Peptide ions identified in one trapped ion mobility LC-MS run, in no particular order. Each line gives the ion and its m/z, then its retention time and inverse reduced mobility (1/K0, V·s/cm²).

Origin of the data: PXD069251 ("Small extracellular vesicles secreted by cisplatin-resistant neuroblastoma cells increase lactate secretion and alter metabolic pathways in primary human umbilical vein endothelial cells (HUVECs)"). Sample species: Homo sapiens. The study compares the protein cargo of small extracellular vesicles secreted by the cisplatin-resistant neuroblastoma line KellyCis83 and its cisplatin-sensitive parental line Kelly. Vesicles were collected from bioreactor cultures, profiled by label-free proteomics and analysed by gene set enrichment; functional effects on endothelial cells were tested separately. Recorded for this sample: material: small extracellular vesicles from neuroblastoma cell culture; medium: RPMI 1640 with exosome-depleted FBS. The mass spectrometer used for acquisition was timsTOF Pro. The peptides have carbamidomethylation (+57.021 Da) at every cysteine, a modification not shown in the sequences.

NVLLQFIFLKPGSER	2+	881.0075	49.8	1.129
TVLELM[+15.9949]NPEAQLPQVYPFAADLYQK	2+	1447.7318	53.9	1.391
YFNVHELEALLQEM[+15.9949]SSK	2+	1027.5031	46.4	1.176
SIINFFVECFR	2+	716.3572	56.1	0.992
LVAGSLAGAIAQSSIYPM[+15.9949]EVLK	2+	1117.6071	49.0	1.383
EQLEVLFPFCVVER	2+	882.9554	55.7	1.096
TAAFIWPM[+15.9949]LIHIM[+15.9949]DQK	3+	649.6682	46.7	0.923
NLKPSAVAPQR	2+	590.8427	11.3	0.903
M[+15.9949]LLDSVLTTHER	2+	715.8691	29.2	1.035
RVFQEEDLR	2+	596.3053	16.0	0.900
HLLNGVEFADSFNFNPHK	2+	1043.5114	38.3	1.228
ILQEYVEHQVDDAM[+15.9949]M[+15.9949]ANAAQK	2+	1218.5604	28.0	1.269
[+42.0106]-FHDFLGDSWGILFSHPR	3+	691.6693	56.1	0.958
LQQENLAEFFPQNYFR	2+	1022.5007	50.7	1.185
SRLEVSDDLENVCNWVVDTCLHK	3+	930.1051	45.6	1.089
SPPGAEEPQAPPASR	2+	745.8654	13.9	0.946
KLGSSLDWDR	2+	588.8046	21.0	0.893
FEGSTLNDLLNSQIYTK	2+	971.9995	44.8	1.155
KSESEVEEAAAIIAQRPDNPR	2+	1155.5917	29.2	1.296
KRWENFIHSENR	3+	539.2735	13.8	0.800
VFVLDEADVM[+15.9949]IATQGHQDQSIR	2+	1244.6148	37.6	1.337
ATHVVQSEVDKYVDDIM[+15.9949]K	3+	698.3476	27.9	0.884
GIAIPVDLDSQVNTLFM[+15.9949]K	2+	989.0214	52.0	1.160
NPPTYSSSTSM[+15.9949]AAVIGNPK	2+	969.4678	21.7	1.125
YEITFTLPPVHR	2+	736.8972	38.1	0.994
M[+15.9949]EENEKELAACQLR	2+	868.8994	16.5	1.069
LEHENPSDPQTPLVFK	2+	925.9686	26.4	1.110
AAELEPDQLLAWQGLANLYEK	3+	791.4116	56.5	1.049
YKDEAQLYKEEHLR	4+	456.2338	14.2	0.762
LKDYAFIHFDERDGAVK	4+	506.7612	27.5	0.802
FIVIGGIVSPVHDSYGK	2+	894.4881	38.6	1.196
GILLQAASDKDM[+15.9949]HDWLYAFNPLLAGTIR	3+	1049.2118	55.0	1.130